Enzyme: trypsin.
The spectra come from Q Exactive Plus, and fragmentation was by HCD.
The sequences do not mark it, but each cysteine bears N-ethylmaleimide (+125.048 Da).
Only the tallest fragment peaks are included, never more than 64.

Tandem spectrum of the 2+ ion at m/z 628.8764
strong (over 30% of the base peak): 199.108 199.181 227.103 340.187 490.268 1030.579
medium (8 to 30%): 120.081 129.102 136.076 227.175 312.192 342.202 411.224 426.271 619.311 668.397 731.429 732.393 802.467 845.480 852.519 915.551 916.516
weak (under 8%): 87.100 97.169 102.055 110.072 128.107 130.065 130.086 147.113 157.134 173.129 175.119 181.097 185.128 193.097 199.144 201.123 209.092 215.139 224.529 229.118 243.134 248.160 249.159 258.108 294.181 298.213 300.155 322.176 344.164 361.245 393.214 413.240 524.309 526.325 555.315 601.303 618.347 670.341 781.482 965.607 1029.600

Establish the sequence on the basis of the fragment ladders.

The precursor appears at m/z 628.8764 with charge 2+; its neutral mass is 1255.738 Da.

Beginning at water plus a proton (19.018), read the y ions from the C-terminus:
y1 147.113: +128.095 = K
y2 248.160: +101.047 = T
y3 361.245: +113.085 = L/I
y5 618.347: +257.102 = maybe A + W, or E + Q; order not shown
y6 731.429: +113.082 = L/I
y7 802.467: +71.038 = A
y8 915.551: +113.084 = L/I
y9 1030.579: +115.028 = D
Spacing between the final y ion and MH+: 226.17 = a mass that would fit L/I + L/I

b series, N-terminal end first, starting from the mass of a proton (1.007):
b2 227.175: +226.168 = a mass that would fit L/I + L/I
b3 342.202: +115.027 = D
b5 526.325: +184.123 = maybe A + L/I; order not shown

Partial sequence: [226.168 Da]DLAL[257.102 Da]LTK. Read L as L or I.

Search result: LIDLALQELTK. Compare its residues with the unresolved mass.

LI accounts for the 226.168 gap (calc. 226.168).
QE accounts for the 257.102 gap (calc. 257.101).
Its calculated mass is 1255.739 Da, and the precursor gives 1255.738.

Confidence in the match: firm
Labelled peaks: 147.113 y1; 248.160 y2; 361.245 y3; 618.347 y5; 731.429 y6; 802.467 y7; 915.551 y8; 1030.579 y9; 227.175 b2; 342.202 b3; 526.325 b5; 129.102 y1-H2O; 130.086 y1-NH3; 199.181 a2; 298.213 int. LAL; 300.155 int. DLA; 413.240 int. IDLA; 426.271 int. LALQ; 102.055 Imm-E